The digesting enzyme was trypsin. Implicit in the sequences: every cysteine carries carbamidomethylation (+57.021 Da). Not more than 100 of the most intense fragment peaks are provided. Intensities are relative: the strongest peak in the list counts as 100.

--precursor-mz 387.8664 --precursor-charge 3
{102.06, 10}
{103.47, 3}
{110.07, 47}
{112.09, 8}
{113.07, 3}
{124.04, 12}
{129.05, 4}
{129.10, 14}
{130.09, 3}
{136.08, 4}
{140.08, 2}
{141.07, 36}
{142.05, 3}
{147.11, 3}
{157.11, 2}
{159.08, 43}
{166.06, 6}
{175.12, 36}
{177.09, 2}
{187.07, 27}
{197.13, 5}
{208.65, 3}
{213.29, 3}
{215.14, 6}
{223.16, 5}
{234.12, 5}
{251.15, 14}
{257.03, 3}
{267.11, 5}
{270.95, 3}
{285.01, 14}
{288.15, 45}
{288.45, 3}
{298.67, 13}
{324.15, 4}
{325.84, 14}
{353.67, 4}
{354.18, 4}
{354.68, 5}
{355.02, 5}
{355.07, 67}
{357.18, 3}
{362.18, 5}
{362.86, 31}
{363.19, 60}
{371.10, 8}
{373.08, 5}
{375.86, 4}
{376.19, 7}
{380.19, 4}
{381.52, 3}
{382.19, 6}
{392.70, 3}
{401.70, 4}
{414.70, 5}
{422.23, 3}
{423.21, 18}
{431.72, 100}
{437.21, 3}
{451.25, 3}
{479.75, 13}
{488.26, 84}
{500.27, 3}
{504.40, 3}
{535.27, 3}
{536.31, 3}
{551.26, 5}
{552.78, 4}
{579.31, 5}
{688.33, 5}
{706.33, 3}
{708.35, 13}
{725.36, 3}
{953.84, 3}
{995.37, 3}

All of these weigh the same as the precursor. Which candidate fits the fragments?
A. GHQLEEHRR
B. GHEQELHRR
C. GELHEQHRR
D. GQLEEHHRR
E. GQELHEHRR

The answer is C.

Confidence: 99%
Peak labels:
ion	m/z
y6²⁺	431.72
y7²⁺	488.26
y5²⁺	363.19
immonium H	110.07
y6³⁺	288.15
a2	159.08
y1	175.12
b2	187.07
y6-NH3²⁺	423.21
y7³⁺	325.84
internal LH	251.15
y5-NH3	708.35
y4²⁺	298.67
y7-NH3²⁺	479.75
immonium E	102.06
immonium R-NH3	112.09
precursor-NH3³⁺	382.19
internal HE	267.11
internal LH-CO	223.16
y4-NH3	579.31
internal EQHR	551.26
internal ELH-H2O	362.18
y5-NH3²⁺	354.68
y5-H2O²⁺	354.18
y8²⁺	552.78
internal ELH	380.19
internal QHR	422.23
y3-NH3	451.25
y1-H2O	157.11